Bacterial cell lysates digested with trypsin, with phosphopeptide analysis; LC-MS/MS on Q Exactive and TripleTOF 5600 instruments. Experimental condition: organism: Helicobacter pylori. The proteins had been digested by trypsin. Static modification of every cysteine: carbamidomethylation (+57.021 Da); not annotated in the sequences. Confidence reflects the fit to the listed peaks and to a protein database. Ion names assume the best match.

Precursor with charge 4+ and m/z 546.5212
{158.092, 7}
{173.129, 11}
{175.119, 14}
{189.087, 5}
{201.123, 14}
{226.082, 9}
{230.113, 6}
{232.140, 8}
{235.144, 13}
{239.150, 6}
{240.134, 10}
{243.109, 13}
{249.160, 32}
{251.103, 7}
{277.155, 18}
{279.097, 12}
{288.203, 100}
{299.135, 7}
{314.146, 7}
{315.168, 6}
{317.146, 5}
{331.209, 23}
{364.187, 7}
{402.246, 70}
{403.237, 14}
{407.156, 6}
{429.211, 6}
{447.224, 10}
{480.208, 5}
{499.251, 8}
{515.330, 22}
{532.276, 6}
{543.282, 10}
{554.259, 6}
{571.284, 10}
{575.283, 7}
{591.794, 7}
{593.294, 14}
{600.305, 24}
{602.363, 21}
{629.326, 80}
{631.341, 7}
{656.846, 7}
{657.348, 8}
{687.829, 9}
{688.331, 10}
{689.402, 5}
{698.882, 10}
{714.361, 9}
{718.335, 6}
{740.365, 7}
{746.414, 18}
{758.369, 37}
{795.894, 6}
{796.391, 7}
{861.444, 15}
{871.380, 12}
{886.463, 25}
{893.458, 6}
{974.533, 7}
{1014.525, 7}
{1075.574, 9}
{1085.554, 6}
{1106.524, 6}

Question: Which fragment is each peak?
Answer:
y1+ +R	175.119
y2+ +L	288.203
y4+ +ED	532.276
y5+ +P	629.326
y5++	315.168
y6+ +E	758.369
y7+ +K	886.463
y8+ +Q	1014.525
y9+ +A	1085.554
y9++	543.282
y10++ +N	600.305
y11++ +I	656.846
y12++ +D	714.361
y13++ +Y	795.894
b2+ +IY	277.155
b3+ +S	364.187
b5+ +TQ	593.294
b7+ +YD	871.380
y1-NH3+	158.092
y6-H2O+	740.365
y8-NH3++	499.251
y10-NH3++	591.794
b4-H2O+	447.224
b5-H2O+	575.283
a2+	249.160
int(ST)	189.087
int(TQ)	230.113
int(YS)	251.103
int(YD)	279.097
int(STQ-H2O)	299.135
int(NAQ)	314.146
int(STQ)	317.146
int(QYD)	407.156
int(YSTQ)	480.208
y11++ isotope	657.348
y13++ isotope	796.391

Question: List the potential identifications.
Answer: IYSTQYDINAQKEPEDLR
Posterior probability: 99%
Could also be: none found

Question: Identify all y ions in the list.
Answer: y1, y2, y4, y5, y6, y7, y8, y9, y10, y11, y12 and y13.

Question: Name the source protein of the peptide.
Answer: Disulfide isomerase (BB468_05065, A0AB36S394, Helicobacter pylori), residues 221 to 238; the same sequence is also encoded elsewhere (other genes: 32).

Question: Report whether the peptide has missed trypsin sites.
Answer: 1 skipped, after K12.